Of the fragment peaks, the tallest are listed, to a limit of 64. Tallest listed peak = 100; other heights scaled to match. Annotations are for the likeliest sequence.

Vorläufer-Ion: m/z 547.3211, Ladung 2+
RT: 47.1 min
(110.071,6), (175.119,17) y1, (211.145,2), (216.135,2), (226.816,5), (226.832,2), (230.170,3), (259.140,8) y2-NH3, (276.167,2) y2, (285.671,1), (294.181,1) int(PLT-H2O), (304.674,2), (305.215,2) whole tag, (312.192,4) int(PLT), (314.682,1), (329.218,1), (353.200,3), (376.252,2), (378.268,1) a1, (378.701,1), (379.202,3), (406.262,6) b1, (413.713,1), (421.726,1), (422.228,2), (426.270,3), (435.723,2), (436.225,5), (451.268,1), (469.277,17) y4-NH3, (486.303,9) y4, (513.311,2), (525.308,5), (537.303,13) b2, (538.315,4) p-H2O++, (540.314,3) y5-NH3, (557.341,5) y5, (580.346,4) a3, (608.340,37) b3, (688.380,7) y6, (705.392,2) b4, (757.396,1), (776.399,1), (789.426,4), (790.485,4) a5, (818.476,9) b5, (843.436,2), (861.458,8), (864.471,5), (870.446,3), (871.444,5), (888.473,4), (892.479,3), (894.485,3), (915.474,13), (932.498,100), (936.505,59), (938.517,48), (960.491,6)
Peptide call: (tmtpro)-TMAPLTR (confidence 0.99)
Elemental formula: C41[13C]7H85N11[15N]2O13S | Calculated monoisotopic mass: 1092.6286 Da | Intensity explained: 33% | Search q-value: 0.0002 | Observed mass: 1092.628 Da

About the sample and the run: Digestion was done with trypsin. Run on Orbitrap Fusion Lumos.